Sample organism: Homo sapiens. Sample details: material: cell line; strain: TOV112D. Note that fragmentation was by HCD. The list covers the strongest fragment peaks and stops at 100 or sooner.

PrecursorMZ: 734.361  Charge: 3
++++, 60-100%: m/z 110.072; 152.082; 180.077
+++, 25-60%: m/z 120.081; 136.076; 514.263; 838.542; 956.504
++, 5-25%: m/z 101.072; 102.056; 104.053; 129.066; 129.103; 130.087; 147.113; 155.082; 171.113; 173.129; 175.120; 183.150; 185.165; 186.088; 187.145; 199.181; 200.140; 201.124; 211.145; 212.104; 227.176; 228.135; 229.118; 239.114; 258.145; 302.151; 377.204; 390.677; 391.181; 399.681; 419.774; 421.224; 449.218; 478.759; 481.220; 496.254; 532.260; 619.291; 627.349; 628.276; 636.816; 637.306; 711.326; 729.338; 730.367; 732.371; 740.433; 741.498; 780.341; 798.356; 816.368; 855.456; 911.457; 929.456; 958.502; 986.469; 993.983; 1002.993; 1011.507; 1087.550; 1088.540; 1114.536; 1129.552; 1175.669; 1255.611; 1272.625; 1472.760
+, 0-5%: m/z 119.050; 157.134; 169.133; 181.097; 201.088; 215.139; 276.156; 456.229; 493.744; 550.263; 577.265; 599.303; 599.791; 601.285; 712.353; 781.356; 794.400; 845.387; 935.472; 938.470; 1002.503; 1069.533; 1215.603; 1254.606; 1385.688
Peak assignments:
147.113  y1
276.156  y2
377.204  y3
514.263  y4
627.349  y5
740.433  y6
855.456  y7
956.504  y8
478.759  y8 2+
1087.550  y9
1215.603  y10
1272.625  y11
636.816  y11 2+
1472.760  y13
1011.507  y18 2+
180.077  b1
481.220  b4
729.338  b6
816.368  b7
929.456  b8
986.469  b9
493.744  b9 2+
1114.536  b10
129.103  y1-H2O
130.087  y1-NH3
258.145  y2-H2O
496.254  y4-H2O
1069.533  y9-H2O
599.303  y10-H2O 2+
599.791  y10-NH3 2+
1254.606  y11-H2O
1255.611  y11-NH3
1002.503  y18-H2O 2+
1002.993  y18-NH3 2+
711.326  b6-H2O
798.356  b7-H2O
399.681  b7-H2O 2+
911.457  b8-H2O
456.229  b8-H2O 2+
152.082  a1
155.082  int(PG)
171.113  int(IG)
173.129  int(SI-CO)
186.088  int(GQ)
199.181  int(LI-CO)
201.124  int(SI)
227.176  int(LI)
229.118  int(DL)
239.114  int(HT)
302.151  int(PGF)
449.218  int(PGFF)
550.263  int(PGFFT)
101.072  Q immonium
102.056  E immonium
104.053  M immonium
110.072  H immonium
120.081  F immonium
Rank 1: [Acetyl]-HPGFFTSIGQMTDLIHTEK (confident, 99%)
Modifications: acetylation on the N-terminus
Formula: C99H149N25O30S
Calculated mass: 2200.0623 Da
Matched intensity: 72%
Protein match: Prolyl 4-hydroxylase subunit alpha-1 (P4HA1, P13674)
Position in protein: 18-36